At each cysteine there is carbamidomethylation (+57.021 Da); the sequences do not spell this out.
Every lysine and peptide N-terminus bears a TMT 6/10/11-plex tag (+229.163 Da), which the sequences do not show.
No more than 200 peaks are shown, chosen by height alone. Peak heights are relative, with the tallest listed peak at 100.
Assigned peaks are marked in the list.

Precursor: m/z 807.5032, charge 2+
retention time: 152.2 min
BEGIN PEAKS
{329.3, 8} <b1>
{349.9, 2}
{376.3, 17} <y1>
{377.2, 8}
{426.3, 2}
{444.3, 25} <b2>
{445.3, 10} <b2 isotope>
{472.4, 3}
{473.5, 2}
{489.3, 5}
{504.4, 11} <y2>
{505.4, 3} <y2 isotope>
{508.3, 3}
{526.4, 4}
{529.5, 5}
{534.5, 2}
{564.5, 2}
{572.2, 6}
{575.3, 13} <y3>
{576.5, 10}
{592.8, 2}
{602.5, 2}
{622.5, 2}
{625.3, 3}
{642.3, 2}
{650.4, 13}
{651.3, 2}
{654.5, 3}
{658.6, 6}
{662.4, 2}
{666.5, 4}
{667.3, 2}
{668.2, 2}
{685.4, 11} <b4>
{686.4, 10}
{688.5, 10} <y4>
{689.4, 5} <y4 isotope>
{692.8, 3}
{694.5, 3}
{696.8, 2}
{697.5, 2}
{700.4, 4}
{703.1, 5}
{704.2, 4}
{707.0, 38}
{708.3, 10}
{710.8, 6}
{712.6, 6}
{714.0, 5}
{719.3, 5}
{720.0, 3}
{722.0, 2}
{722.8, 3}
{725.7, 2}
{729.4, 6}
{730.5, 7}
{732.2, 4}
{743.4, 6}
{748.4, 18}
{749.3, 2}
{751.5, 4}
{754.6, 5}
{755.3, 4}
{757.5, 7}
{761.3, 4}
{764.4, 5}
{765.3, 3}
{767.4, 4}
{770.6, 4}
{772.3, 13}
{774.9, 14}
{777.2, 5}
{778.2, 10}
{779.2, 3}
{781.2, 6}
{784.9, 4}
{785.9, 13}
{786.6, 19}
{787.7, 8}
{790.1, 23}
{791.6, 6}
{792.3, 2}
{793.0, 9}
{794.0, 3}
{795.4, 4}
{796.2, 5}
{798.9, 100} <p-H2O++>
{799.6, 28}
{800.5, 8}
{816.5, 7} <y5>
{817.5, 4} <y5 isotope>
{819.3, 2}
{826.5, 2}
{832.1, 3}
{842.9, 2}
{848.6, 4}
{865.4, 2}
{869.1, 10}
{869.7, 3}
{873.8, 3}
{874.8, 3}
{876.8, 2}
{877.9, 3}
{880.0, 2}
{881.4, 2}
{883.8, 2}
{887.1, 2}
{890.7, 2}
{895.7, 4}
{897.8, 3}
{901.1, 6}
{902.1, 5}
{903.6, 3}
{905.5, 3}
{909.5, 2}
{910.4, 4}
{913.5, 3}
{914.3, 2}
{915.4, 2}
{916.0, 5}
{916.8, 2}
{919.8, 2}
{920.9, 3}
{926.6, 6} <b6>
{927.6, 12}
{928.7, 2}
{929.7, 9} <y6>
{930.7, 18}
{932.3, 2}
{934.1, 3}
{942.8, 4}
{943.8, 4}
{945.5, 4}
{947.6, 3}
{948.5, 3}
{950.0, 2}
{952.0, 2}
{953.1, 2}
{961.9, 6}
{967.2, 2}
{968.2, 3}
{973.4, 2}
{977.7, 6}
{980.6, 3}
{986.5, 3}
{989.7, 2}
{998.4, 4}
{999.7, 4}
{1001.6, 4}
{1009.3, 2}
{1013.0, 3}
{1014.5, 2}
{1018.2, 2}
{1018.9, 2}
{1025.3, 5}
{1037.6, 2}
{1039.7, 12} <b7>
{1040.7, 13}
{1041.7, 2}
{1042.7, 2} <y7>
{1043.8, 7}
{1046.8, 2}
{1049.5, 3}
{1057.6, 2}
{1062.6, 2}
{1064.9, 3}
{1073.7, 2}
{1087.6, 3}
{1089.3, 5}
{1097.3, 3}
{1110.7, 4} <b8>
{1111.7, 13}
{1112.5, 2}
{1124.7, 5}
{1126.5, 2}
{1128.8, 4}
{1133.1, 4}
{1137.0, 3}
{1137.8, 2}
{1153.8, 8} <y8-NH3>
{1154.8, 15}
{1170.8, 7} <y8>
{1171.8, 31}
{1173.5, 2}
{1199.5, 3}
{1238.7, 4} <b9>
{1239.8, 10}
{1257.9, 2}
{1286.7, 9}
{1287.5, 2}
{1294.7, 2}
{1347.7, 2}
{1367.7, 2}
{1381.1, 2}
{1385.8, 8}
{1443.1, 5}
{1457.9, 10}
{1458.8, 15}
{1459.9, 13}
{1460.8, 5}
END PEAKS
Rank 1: VDQLLQLAQK [very high]
Mods: only the fixed ones
Chemical formula: C67[13C]8H130N16[15N]2O20
Calculated monoisotopic mass: 1612.9918 Da
Backbone bonds with an ion: 9 of 9
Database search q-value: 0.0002
Protein: ATP-binding cassette sub-family B member 10, mitochondrial (Abcb10, Q9JI39)
Position in protein: 346-355
Observed mass: 1612.992 Da
Residues the ladder does not order: none

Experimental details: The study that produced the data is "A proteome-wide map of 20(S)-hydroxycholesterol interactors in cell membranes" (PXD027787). Material from Mus musculus was analysed. Conditions of this sample: strain: NIH3T3; material: cell lysate; extract: biotinylated 20(S)-hydroxycholesterol probe pulldown; method: TMT6plex labelling, real-time search. Enzyme: trypsin. These are CID spectra. Fragments were measured at unit resolution, so match them within 0.5 m/z.